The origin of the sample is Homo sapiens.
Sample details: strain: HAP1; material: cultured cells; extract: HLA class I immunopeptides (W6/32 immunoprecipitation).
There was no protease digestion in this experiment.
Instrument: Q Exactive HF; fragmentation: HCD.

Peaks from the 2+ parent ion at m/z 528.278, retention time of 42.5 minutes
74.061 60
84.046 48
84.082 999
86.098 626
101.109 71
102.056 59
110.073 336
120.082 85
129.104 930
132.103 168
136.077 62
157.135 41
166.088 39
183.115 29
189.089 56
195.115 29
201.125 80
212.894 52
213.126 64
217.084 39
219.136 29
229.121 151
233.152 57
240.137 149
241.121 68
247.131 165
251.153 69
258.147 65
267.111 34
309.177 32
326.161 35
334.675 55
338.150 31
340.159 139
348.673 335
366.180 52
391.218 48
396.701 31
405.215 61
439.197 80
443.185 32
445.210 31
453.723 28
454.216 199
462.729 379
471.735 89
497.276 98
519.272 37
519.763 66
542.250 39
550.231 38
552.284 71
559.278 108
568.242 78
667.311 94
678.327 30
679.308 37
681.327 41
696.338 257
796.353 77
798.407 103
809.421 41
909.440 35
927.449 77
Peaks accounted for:
- y1, 132.10
- y2, 247.13
- y4, 497.28
- y7, 798.41
- y8, 927.45
- b2, 258.15
- b5, 559.28
- b6, 696.34
- b6^2+, 348.67
- b7, 809.42
- b7^2+, 405.22
- b8^2+, 462.73
- y2-18, 229.12
- y8-18, 909.44
- b2-18, 240.14
- b2-17, 241.12
- b5-17, 542.25
- b6-18, 678.33
- b6-17, 679.31
- b6-17^2+, 340.16
- b7-17^2+, 396.70
- b8-18^2+, 453.72
- b8-17^2+, 454.22
- a1, 101.11
- precursor-18^2+, 519.27
- precursor-17^2+, 519.76
- internal HL, 251.15
- internal EH, 267.11
- internal AEH, 338.15
- internal HLD, 366.18
- internal TAEH, 439.20
- imm(T), 74.06
- imm(E-18), 84.05
- imm(K-17), 84.08
- imm(L/I), 86.10
- imm(E), 102.06
- imm(H), 110.07
Matches:
* KETAEHLDL: 99%
Mods: none; Elemental formula: C45H74N12O17; Calculated monoisotopic mass: 1054.5295 Da; Explained intensity: 70%; Backbone bonds with an ion: 6 of 8; Source protein: Liprin-beta-1 (PPFIBP1, Q86W92); Organism: Homo sapiens